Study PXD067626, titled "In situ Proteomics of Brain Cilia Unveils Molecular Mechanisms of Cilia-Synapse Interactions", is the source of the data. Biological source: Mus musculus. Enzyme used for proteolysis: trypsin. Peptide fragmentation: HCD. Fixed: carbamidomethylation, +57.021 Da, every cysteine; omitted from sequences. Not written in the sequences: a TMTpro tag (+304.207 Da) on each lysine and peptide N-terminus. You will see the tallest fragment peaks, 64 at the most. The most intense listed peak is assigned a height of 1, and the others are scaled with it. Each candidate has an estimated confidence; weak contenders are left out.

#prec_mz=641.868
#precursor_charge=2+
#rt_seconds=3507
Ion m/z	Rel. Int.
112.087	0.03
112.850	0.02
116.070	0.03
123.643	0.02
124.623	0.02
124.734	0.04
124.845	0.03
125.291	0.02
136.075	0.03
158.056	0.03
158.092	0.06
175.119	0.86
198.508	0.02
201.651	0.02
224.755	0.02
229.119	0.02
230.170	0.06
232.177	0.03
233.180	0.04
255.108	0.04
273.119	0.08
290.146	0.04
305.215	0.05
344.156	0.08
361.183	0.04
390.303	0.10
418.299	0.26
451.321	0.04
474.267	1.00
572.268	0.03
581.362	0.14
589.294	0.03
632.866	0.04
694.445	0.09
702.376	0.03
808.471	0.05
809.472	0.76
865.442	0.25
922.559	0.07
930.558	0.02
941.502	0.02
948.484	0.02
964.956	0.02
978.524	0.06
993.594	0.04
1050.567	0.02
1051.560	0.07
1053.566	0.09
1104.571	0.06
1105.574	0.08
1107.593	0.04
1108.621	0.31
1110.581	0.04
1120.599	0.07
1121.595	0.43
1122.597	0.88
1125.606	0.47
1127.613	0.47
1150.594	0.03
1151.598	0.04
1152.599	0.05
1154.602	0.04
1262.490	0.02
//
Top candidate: IYIDIADR
ID confidence: almost certain, 99%
Other candidates: none close
Modified residues: only the fixed ones
Intensity explained: 55%
Cleavages seen: 7 of 7
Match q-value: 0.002
Protein: Phosphatidylinositol transfer protein alpha isoform (Pitpna, P53810)
Residues: 140-147
Measured neutral mass: 1281.721 Da
Specificity: one end was not made by the enzyme
Order taken from the database: none
Annotation: {"112.087": "imm R-NH3", "136.075": "imm Y", "158.092": "y1-NH3", "175.119": "y1", "229.119": "ID internal", "273.119": "y2-NH3", "290.146": "y2", "305.215": "whole tag", "344.156": "y3-NH3", "361.183": "y3", "390.303": "a1", "418.299": "b1", "474.267": "y4", "572.268": "y5-NH3", "581.362": "b2", "589.294": "y5", "632.866": "prec-H2O++", "694.445": "b3", "702.376": "y6", "809.472": "b4", "865.442": "y7", "922.559": "b5", "993.594": "b6", "1108.621": "b7"}